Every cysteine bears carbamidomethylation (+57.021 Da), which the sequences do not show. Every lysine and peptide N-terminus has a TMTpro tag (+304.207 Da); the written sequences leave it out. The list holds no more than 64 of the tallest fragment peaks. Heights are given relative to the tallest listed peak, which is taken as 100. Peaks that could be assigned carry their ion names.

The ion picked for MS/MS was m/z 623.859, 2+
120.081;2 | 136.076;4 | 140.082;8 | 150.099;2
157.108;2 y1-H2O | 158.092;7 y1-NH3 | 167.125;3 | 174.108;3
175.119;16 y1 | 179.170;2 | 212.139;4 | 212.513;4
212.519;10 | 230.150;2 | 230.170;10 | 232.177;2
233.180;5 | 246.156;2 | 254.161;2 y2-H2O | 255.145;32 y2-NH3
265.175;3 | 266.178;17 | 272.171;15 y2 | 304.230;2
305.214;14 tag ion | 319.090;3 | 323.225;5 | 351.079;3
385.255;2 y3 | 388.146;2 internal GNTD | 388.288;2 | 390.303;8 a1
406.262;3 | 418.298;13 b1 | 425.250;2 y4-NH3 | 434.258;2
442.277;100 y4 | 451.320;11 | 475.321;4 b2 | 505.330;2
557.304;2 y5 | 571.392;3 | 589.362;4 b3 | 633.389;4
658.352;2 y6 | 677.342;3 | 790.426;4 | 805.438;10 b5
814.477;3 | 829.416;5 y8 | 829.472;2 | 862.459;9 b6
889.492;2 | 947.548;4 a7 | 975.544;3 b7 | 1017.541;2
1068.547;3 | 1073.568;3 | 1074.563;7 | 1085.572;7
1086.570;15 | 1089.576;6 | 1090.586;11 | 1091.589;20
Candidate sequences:
1. LGNTDGLPR (prob. 99%)
Mods: only the fixed ones
Molecular formula: C47[13C]7H92N14[15N]2O17
Calculated mass: 1245.7002 Da
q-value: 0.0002
Source protein: Alpha-mannosidase 2C1 (Man2c1, F1LPQ3)
Protein positions: 504-512
Taxon: Rattus norvegicus

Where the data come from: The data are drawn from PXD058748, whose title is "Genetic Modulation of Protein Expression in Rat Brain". The sample material stems from Rattus norvegicus. Recorded for this sample: material: whole brain. The protease used was trypsin. MS2 spectra: HCD, acquired on Orbitrap Fusion.